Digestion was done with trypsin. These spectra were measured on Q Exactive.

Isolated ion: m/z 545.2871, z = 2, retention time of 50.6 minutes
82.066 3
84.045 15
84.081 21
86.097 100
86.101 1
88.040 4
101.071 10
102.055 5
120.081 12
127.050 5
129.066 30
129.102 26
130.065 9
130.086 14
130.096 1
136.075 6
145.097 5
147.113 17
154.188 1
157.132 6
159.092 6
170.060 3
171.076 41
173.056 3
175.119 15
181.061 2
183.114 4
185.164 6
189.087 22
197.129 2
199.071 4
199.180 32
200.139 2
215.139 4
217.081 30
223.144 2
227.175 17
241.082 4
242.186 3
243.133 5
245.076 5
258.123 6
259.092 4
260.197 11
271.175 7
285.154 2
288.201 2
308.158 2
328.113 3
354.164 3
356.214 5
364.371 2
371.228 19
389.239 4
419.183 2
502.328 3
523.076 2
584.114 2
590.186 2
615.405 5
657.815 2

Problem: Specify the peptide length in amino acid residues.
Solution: Peptide length = 9 residues.

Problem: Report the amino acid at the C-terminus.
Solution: Residue: lysine (K).

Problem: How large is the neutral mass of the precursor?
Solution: The value is 1088.560 Da, the product of (m/z − 1.00728) and 2.

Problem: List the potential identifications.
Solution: TDEELIEIK
ID confidence: 99%
Not ruled out: none

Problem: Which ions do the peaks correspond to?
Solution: y(1)+ 147.113, y(2)+ 260.197, y(3)+ 389.239, y(4)+ 502.328, y(5)+ 615.405, b(2)+ 217.081, y(1)-H2O+ 129.102, y(1)-NH3+ 130.086, y(2)-H2O+ 242.186, y(3)-H2O+ 371.228, b(2)-H2O+ 199.071, b(3)-H2O+ 328.113, a(2)+ 189.087, immonium E-H2O 84.045, immonium K-NH3 84.081, immonium L/I 86.097, immonium D 88.040, immonium E 102.055

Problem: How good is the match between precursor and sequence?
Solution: The deviation from the calculated m/z of 545.2873 is -0.4 ppm.